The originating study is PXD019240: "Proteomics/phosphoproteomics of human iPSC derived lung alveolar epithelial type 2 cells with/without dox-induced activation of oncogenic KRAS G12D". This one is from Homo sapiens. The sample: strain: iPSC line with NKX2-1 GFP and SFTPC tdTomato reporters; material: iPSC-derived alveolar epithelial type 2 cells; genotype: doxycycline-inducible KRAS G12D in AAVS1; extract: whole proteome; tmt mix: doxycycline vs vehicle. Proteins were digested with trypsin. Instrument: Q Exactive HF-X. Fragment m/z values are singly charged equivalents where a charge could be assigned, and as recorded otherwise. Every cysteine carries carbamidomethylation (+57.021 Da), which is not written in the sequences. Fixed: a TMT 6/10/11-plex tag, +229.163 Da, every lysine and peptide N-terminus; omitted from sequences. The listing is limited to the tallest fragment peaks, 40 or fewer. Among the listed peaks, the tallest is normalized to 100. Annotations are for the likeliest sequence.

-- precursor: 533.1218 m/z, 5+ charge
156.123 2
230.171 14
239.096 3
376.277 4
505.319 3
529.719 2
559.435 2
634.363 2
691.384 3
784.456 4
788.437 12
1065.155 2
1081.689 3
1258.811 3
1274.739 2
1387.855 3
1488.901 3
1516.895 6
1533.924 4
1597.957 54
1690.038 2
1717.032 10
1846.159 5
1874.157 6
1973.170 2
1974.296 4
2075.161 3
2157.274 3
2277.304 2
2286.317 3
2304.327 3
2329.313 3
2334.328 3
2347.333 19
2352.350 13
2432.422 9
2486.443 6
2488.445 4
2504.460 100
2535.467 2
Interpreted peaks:
- 376.277: y1 +K
- 505.319: y2 +E
- 634.363: y3 +E
- 691.384: y4 +G
- 788.437: y5 +P
- 1274.739: y7 +EK
- 2075.161: y12
- 1258.811: b5
- 1387.855: b6 +E
- 1516.895: b7 +E
- 1874.157: b8 +K
- 2157.274: b11 +PGE
- 2286.317: b12 +E
- 559.435: a1
- 1488.901: a7
- 1846.159: a8
- 529.719: parent-NH3 5+
- 230.171: intact tag
Top hit: KGKQEEEKPGEEK (99%)
Molecular formula: C103[13C]20H206N23[15N]5O35 | Calculated mass: 2660.5723 Da | Explained intensity: 24% | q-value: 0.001 | Source protein: Pre-mRNA-processing factor 17 (CDC40, O60508) | Observed mass: 2660.573 Da | Order taken from the database: G2-E5